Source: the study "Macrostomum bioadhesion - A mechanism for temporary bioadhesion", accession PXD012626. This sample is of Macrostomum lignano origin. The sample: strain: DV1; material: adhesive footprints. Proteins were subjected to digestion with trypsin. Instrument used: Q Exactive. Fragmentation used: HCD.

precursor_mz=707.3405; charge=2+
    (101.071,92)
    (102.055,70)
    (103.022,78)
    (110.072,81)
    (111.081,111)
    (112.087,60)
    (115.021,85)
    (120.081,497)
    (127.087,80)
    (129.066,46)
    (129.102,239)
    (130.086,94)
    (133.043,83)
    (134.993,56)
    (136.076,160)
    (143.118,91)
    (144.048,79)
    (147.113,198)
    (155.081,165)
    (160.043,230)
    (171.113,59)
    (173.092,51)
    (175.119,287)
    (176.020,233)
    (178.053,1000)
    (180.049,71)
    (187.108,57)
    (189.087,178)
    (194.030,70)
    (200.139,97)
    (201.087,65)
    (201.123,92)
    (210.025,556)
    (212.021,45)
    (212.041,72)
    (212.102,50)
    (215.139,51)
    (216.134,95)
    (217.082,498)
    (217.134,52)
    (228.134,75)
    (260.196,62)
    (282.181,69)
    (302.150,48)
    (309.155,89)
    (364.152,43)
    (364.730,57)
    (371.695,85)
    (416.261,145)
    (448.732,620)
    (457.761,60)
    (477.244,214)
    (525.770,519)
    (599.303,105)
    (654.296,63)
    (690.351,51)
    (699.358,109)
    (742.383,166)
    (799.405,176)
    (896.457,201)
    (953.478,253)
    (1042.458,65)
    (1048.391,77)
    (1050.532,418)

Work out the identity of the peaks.
y(8)++ = 448.732; y(10)++ = 525.770; b(2) = 217.082; immonium F = 120.081; y(10) = 1050.532; y(1) = 175.119; y(9) = 953.478; y(9)++ = 477.244; y(8) = 896.457; a(2) = 189.087; y(7) = 799.405; y(6) = 742.383; int(PG) = 155.081; y(3) = 416.261; y(11)++ = 599.303; immonium Q = 101.071; int(PGPG) = 309.155; y(6)++ = 371.695; int(PG-CO) = 127.087; immonium E = 102.055; immonium R-NH3 = 112.087; int(PN) = 212.102; int(FPG) = 302.150; b(3) = 364.152

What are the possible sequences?
SEFPGPGPNDQIR, probability 0.99

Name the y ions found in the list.
y1, y3, y6, y7, y8, y9, y10 and y11.

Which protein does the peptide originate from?
REJ domain-containing protein (A0A1I8FYT4), residues 230 to 242; the same sequence is also encoded elsewhere (other genes: 2).

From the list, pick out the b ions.
b2 and b3.

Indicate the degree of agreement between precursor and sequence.
The deviation from the calculated m/z of 707.3415 is -1.4 ppm.